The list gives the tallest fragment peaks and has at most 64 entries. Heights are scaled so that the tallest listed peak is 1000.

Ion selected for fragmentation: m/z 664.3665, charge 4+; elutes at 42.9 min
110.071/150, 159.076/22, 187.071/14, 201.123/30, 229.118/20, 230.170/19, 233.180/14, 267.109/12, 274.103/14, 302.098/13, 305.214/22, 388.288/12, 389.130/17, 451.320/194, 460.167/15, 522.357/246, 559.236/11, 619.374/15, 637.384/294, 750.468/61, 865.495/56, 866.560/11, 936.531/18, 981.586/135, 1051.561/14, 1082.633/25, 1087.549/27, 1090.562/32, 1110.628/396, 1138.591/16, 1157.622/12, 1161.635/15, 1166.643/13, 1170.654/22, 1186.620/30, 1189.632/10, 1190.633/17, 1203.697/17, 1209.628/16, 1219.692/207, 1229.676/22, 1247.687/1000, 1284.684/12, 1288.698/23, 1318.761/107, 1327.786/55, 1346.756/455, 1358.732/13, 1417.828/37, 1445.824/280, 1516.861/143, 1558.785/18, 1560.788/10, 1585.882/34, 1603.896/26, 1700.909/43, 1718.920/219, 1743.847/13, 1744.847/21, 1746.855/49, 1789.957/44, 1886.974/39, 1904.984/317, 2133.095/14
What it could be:
- (tmtpro)-K(tmtpro)EDEHVVASDADLDAK(tmtpro)	99%
Molecular formula: C96[13C]21H191N23[15N]6O39
Matched intensity: 91%
Bonds covered: 14 of 15
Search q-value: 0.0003
Protein: Islet cell autoantigen 1 (Ica1, Q63054)
Species: Rattus norvegicus
Measured neutral mass: 2653.437 Da
Interpreted peaks: b5 (1247.687); b6 (1346.756); b4 (1110.628); b12 (1904.984); y3 (637.384); b7 (1445.824); y2 (522.357); b10 (1718.920); a5 (1219.692); y1 (451.320); Imm-H (110.071); b8 (1516.861); b3 (981.586); a6 (1318.761); y4 (750.468); y5 (865.495); b11 (1789.957); b10-H2O (1700.909); b12-H2O (1886.974); a7 (1417.828); b9-H2O (1585.882); DL-CO internal (201.123); b9 (1603.896); a4 (1082.633); intact tag (305.214); AS internal (159.076); b5-H2O (1229.676); DL internal (229.118); y6 (936.531); SDAD internal (389.130); y8 (1138.591); y9 (1209.628); y3-H2O (619.374); DA internal (187.071); ASD internal (274.103); y7 (1051.561); b14 (2133.095); DAD internal (302.098); EH internal (267.109); b2 (866.560)

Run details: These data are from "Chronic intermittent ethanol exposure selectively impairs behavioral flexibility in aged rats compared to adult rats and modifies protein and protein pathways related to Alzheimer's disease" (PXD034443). organism=Rattus norvegicus. Sample conditions: material: hippocampus; time: aged (70 weeks old at start); tmt mix: ethanol gavage and water gavage rats; fraction: 15. Protease used: trypsin. Instrument of acquisition: Q Exactive HF.